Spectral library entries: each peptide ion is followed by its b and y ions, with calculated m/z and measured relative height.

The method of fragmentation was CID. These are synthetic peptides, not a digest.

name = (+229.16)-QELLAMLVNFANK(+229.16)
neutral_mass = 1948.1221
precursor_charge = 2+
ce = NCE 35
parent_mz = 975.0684
# m/z|intensité|attribution
358.229|18.0|b1
376.276|17.0|y1
487.271|62.0|b2
490.319|26.0|y2
561.356|30.0|y3
600.355|71.0|b3
708.424|33.0|y4
713.440|85.0|b4
784.477|100.0|b5
822.467|85.0|y5
915.517|82.0|b6
921.536|70.0|y6
1028.601|73.0|b7
1034.620|59.0|y7
1127.670|56.0|b8
1165.660|61.0|y8
1236.697|72.0|y9
1241.713|21.0|b9
1349.781|39.0|y10
1388.781|17.0|b10
1459.818|14.0|b11
1462.865|23.0|y11
1573.861|10.0|b12
1591.908|22.0|y12

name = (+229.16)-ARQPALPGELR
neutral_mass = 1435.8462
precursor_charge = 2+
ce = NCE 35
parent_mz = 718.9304
# m/z|intensité|attribution
288.203|56.0|y2
301.207|3.0|b1
377.232|3.0|b5(2+)
417.246|1.0|y3
433.774|2.0|b6(2+)
457.308|14.0|b2
474.267|4.0|y4
510.811|9.0|b8(2+)
568.830|7.0|y10(2+)
571.320|15.0|y5
575.333|17.0|b9(2+)
585.367|9.0|b3
631.875|19.0|b10(2+)
682.420|3.0|b4
684.404|6.0|y6
753.457|5.0|b5
755.441|1.0|y7
852.494|25.0|y8
866.541|23.0|b6
963.594|11.0|b7
980.552|17.0|y9
1020.615|3.0|b8
1149.658|100.0|b9
1262.742|25.0|b10

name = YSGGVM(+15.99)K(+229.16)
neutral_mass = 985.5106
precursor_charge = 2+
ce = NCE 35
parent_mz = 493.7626
# m/z|intensité|attribution
251.103|5.0|b2
308.124|2.0|b3
340.204|6.0|y4(2+)
365.146|6.0|b4
368.715|84.0|y5(2+)
376.276|41.0|y1
412.231|22.0|y6(2+)
464.214|38.0|b5
523.311|100.0|y2
611.249|8.0|b6
622.380|14.0|y3
679.401|15.0|y4
736.422|16.0|y5
823.455|1.0|y6

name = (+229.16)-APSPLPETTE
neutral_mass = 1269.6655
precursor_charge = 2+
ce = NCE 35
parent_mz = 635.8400
# m/z|intensité|attribution
249.108|4.2|y2
301.207|2.1|b1
350.156|3.1|y3
485.292|11.5|b3
576.251|78.1|y5
695.429|100.0|b5
786.388|10.4|y7
873.420|1.0|y8
921.524|8.3|b7
970.473|3.1|y9
1022.572|9.4|b8

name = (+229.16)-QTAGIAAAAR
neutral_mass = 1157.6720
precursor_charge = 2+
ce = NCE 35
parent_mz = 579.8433
# m/z|intensité|attribution
175.119|21.9|y1
230.137|32.9|y5(2+)
246.156|2.7|y2
317.193|4.1|y3
350.709|16.4|y8(2+)
358.229|47.9|b1
388.230|8.2|y4
459.276|31.5|b2
530.314|30.1|b3
572.352|6.8|y6
587.335|20.5|b4
629.373|35.6|y7
700.419|91.8|b5
771.456|35.6|b6
801.458|100.0|y9
842.493|38.4|b7
913.530|42.5|b8
984.568|46.6|b9

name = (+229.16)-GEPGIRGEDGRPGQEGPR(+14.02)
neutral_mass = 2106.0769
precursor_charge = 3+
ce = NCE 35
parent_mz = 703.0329
# m/z|intensité|attribution
286.187|2.0|y2
287.192|2.0|b1
329.169|1.0|y6(2+)
343.209|23.0|y3
377.696|1.0|y7(2+)
416.234|31.0|b2
420.250|3.0|b6(2+)
448.761|1.0|b7(2+)
455.746|6.0|y8(2+)
472.251|4.0|y4
484.257|100.0|y9(2+)
513.287|21.0|b3
541.771|17.0|y10(2+)
570.796|63.0|b9(2+)
599.307|2.0|b10(2+)
600.310|1.0|y5
606.292|3.0|y11(2+)
634.803|3.0|y12(2+)
657.331|7.0|y6
677.357|28.0|b11(2+)
683.393|43.0|b5
712.853|1.0|y13(2+)
725.884|5.0|b12(2+)
754.384|26.0|y7
769.395|1.0|y14(2+)
797.906|4.0|y15(2+)
818.424|4.0|b14(2+)
839.494|4.0|b6
846.432|19.0|y16(2+)
882.945|38.0|b15(2+)
896.515|1.0|b7
910.485|2.0|y8
911.456|4.0|b16(2+)
959.982|14.0|b17(2+)
967.507|28.0|y9
1025.558|10.0|b8
1082.534|4.0|y10
1140.585|38.0|b9

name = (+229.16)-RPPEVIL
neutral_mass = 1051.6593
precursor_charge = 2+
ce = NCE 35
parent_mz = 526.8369
# m/z|intensité|attribution
245.186|5.0|y2
344.254|12.0|y3
355.213|52.0|b4(2+)
386.271|10.0|b1
404.748|42.0|b5(2+)
461.290|100.0|b6(2+)
483.324|3.0|b2
580.377|18.0|b3
667.403|19.0|y6
709.419|7.0|b4
808.488|18.0|b5
921.572|4.0|b6

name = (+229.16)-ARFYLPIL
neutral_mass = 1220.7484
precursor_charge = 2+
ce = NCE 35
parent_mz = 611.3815
# m/z|intensité|attribution
245.186|1.0|y2
342.239|11.0|y3
384.224|5.0|b4(2+)
440.766|14.0|b5(2+)
455.323|2.0|y4
457.308|2.0|b2
489.292|58.0|b6(2+)
545.834|100.0|b7(2+)
767.440|4.0|b4
880.524|36.0|b5
1090.661|3.0|b7

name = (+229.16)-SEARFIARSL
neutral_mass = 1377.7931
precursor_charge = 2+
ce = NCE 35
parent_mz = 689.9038
# m/z|intensité|attribution
317.202|10.5|b1
410.729|15.8|b5(2+)
446.272|68.4|y4
467.285|63.1|y8(2+)
502.790|10.5|b7(2+)
517.282|10.5|b3
580.841|100.0|b8(2+)
673.383|31.6|b4
706.425|26.3|y6
820.451|5.3|b5
933.536|57.9|b6
1004.573|10.5|b7

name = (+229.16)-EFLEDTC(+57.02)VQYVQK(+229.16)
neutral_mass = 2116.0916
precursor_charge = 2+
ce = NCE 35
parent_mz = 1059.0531
# m/z|intensité|attribution
359.213|13.0|b1
376.276|14.0|y1
504.334|24.0|y2
506.281|21.0|b2
603.403|19.0|y3
619.365|19.0|b3
748.408|28.0|b4
749.874|6.0|y10(2+)
766.466|29.0|y4
863.435|100.0|b5
894.525|28.0|y5
964.482|11.0|b6
993.593|16.0|y6
1124.513|19.0|b7
1153.624|19.0|y7
1223.582|22.0|b8
1254.671|86.0|y8
1351.640|31.0|b9
1369.698|32.0|y9
1498.741|24.0|y10
1514.703|21.0|b10
1611.825|12.0|y11
1613.772|23.0|b11
1741.830|14.0|b12
1758.893|13.0|y12

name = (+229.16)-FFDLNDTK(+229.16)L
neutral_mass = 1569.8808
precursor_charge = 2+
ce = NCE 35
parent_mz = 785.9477
# m/z|intensité|attribution
377.239|10.0|b1
489.360|5.0|y2
524.307|9.0|b2
590.407|65.0|y3
639.334|100.0|b3
705.434|7.0|y4
720.400|20.0|b8(2+)
752.418|7.0|b4
819.477|11.0|y5
866.461|6.0|b5
932.561|78.0|y6
981.488|65.0|b6
1047.588|14.0|y7
1082.536|3.0|b7
1194.657|12.0|y8

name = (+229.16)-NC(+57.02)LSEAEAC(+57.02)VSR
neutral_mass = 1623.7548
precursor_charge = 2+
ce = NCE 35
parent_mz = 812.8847
# m/z|intensité|attribution
262.151|2.0|y2
344.213|17.0|b1
361.219|5.0|y3
504.244|28.0|b2
521.250|5.0|y4
592.287|100.0|y5
617.328|27.0|b3
704.360|21.0|b4
721.330|9.0|y6
792.367|52.0|y7
833.402|43.0|b5
904.440|33.0|b6
921.409|12.0|y8
1008.441|38.0|y9
1033.482|78.0|b7
1104.519|20.0|b8
1121.526|23.0|y10
1264.550|14.0|b9
1281.556|19.0|y11
1363.618|7.0|b10
1450.650|11.0|b11

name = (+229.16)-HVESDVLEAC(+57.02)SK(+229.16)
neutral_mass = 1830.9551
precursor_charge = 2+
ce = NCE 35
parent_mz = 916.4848
# m/z|intensité|attribution
367.229|27.0|b1
376.276|20.0|y1
463.308|11.0|y2
466.298|24.0|b2
505.279|5.0|b7(2+)
595.340|36.0|b3
605.319|6.0|b9(2+)
623.338|21.0|y3
682.372|7.0|b4
694.376|51.0|y4
728.851|3.0|b11(2+)
733.374|1.0|y11(2+)
797.399|100.0|b5
823.418|34.0|y5
896.468|30.0|b6
936.502|37.0|y6
1009.552|22.0|b7
1035.571|67.0|y7
1138.594|36.0|b8
1150.598|14.0|y8
1209.631|11.0|b9
1237.630|40.0|y9
1366.672|43.0|y10
1369.662|6.0|b10
1456.694|4.0|b11
1465.741|33.0|y11

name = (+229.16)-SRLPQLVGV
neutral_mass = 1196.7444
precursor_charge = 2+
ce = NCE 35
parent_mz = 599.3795
# m/z|intensité|attribution
274.176|2.0|y3
342.224|3.0|b4(2+)
406.253|19.0|b5(2+)
462.795|69.0|b6(2+)
473.303|7.0|b2
512.329|100.0|b7(2+)
540.840|46.0|b8(2+)
586.387|5.0|b3
612.372|3.0|y6
725.456|2.0|y7
811.499|7.0|b5
881.557|1.0|y8
924.583|14.0|b6
1023.651|5.0|b7
1080.673|1.0|b8